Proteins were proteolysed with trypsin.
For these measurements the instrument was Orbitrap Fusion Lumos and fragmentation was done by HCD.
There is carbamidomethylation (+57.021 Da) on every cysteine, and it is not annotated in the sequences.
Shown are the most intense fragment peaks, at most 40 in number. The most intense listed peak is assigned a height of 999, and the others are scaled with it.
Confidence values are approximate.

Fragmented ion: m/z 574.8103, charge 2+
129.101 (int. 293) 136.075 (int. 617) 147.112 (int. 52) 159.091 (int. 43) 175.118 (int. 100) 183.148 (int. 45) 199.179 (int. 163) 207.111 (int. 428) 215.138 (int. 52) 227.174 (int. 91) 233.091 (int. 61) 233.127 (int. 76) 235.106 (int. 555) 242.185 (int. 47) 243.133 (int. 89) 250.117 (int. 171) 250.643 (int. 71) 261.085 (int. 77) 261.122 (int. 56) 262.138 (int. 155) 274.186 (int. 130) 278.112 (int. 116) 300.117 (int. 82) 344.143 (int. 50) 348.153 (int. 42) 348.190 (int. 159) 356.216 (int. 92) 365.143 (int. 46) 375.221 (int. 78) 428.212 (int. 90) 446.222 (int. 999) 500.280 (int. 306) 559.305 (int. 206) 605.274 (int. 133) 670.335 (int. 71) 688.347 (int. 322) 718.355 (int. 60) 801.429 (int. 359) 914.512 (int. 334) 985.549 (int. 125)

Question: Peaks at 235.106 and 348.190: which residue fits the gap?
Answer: The gap amounts to 113.084; the matching residue is leucine or isoleucine (L/I) at residue mass 113.084.

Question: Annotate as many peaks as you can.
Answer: y1-H2O (129.101), immonium Y (136.075), y1 (147.112), internal LL-CO (199.179), a2 (207.111), internal LE-CO (215.138), internal LL (227.174), b2 (235.106), internal LE (243.133), y2 (262.138), internal PSD (300.117), b3 (348.190), internal LLE (356.216), y4-H2O (428.212), y4 (446.222), y5 (559.305), y6-H2O (670.335), y6 (688.347), y7 (801.429), y8 (914.512), y9 (985.549)

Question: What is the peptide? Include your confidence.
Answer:
* YALLEIPSDK [99%]

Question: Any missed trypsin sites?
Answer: None present.

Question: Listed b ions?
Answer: b2 and b3.

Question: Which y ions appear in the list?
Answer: y1, y2, y4, y5, y6, y7, y8 and y9.

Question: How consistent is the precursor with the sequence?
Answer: The error is -5.6 ppm relative to the theoretical m/z of 574.8135.